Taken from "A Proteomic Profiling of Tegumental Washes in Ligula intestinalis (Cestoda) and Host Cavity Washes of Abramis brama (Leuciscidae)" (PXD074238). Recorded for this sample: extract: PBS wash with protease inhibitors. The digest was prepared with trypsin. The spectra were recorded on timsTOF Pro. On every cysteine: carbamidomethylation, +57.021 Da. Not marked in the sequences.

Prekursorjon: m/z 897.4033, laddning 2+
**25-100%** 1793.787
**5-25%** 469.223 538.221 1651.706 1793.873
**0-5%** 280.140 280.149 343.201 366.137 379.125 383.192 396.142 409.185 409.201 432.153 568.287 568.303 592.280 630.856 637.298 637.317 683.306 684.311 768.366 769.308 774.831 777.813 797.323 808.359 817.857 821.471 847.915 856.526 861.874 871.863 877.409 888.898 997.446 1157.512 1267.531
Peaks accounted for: y3 +MYR = 469.223 | y4 +V = 568.287 | y5 +D = 683.306 | y9 = 1157.512 | y13 = 1651.706 | y14++ +A = 861.874 | b3 +AAH = 280.140 | b4 +E = 409.185 | b5 +E = 538.221 | b6 +V = 637.298 | b7 +C = 797.323 | b9 +TV = 997.446 | y11-H2O++ = 684.311 | y13-NH3++ = 817.857 | precursor-NH3++ = 888.898 | precursor = 1793.787
ID: AAHEEVCTVNDVMYR, probability 99%
PTMs: only the fixed ones
Calculated mass: 1792.7873 Da
Mass error: +2.7 ppm
Intensity explained: 78%
Cleavages seen: 11 of 14
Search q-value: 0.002
Precursor neutral mass: 1792.792 Da
Order taken from the database: T8-V9, M13-R15